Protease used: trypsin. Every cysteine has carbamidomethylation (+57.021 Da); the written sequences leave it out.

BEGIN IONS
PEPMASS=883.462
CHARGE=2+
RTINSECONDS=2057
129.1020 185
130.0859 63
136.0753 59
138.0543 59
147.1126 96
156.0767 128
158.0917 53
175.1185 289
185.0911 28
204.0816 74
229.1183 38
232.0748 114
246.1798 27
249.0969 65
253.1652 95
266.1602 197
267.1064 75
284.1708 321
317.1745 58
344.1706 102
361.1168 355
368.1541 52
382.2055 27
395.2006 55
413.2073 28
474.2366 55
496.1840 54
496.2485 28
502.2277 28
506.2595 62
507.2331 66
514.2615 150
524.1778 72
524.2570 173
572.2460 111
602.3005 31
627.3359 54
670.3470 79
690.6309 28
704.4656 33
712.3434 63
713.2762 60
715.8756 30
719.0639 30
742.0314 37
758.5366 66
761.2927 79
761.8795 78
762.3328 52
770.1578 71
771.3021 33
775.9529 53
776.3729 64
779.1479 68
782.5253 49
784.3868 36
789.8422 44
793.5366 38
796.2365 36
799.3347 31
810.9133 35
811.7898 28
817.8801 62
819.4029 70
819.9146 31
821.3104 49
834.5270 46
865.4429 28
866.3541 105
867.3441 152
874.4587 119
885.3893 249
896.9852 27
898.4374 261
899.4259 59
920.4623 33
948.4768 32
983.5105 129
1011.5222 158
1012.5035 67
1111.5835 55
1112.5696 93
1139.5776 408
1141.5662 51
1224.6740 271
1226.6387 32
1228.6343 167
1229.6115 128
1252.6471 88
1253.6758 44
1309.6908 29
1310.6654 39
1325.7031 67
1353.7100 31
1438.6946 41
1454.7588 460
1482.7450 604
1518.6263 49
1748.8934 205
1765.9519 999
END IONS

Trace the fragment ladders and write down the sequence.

The precursor at m/z 883.462 with charge 2+ has a neutral mass of 1764.909 Da.

y series (read from the C-terminus; start 19.018, water plus a proton):
y1 147.1126: +128.0948 = K
y2 284.1708: +137.0582 = H
y3 413.2073: +129.0365 = E
y4 514.2615: +101.0542 = T
y5 627.3359: +113.0744 = L/I
The whole peptide (MH+) lies 1138.58 above the last y ion, matching residues not identified by this step

Stepping through the b ions from the N-terminus, beginning from a proton (1.007):
b? 670.3470: +669.3397 = residues not identified by this step
b? 784.3868: +114.0398 = N
b? 898.4374: +114.0506 = N
b? 1011.5222: +113.0848 = L/I
b? 1139.5776: +128.0554 = Q
b? 1252.6471: +113.0695 = L/I
b? 1353.7100: +101.0629 = T
b? 1482.7450: +129.0350 = E
Interval from the last b ion to the full peptide (MH+ less H2O): 265.16 = tentatively H + K, order unknown

Putting the steps together: {669.3397}NNLQLTEHK. This is not a full sequence. L stands for leucine or isoleucine, which have the same mass.

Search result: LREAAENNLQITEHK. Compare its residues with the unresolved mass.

LREAAE weighs 669.345, for the gap of 669.3397.
Peptide mass: 1764.912 Da (calculated).

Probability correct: 0.99
Fragment ions: 147.11 -> y1, 284.17 -> y2, 413.21 -> y3, 514.26 -> y4, 627.34 -> y5, 670.35 -> b6, 784.39 -> b7, 898.44 -> b8, 1011.52 -> b9, 506.26 -> b9²⁺, 1139.58 -> b10, 1252.65 -> b11, 1353.71 -> b12, 1482.75 -> b13, 129.10 -> y1-H2O, 130.09 -> y1-NH3, 266.16 -> y2-H2O, 395.20 -> y3-H2O, 496.25 -> y4-H2O, 253.17 -> b2-NH3, 382.21 -> b3-NH3, 1111.58 -> a10, 1325.70 -> a12, 1454.76 -> a13, 874.46 -> prec-H2O²⁺, 368.15 -> internal TEH